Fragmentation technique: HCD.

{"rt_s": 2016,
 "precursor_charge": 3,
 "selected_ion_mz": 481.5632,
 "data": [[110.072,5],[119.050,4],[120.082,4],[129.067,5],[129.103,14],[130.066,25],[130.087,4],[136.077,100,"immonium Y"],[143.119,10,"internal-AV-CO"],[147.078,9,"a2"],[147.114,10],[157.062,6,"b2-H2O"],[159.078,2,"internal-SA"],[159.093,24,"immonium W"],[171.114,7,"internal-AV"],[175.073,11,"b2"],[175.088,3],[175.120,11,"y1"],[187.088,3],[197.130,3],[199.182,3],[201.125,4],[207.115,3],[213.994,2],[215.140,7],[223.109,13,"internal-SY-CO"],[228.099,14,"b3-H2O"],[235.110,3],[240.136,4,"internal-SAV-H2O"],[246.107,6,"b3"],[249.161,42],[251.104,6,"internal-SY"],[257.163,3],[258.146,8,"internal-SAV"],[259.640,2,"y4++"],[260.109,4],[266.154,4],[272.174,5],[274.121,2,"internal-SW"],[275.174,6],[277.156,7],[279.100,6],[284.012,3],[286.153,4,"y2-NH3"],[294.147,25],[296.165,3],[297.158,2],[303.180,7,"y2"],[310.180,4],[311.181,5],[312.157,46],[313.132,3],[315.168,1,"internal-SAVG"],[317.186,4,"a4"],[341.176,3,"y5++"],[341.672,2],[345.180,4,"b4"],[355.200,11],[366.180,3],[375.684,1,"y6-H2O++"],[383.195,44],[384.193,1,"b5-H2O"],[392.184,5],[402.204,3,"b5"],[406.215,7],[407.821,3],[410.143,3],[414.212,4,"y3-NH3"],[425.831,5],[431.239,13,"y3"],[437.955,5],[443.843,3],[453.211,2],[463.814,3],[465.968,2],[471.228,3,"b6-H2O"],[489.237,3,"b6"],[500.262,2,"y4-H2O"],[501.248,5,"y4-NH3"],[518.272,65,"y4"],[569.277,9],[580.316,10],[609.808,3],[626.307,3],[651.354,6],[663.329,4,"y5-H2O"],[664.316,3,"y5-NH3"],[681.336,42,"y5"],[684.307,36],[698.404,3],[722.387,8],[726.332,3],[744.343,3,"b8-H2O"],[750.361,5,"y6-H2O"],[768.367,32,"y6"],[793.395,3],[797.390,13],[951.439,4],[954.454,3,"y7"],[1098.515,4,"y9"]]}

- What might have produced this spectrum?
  {"SSAVGSWSYSQQR": "secure"}

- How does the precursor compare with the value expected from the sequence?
  Calculated m/z: 481.5601; error: +6.3 ppm.

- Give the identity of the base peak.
  What appears at m/z 136.077 is immonium Y, namely the immonium ion of tyrosine.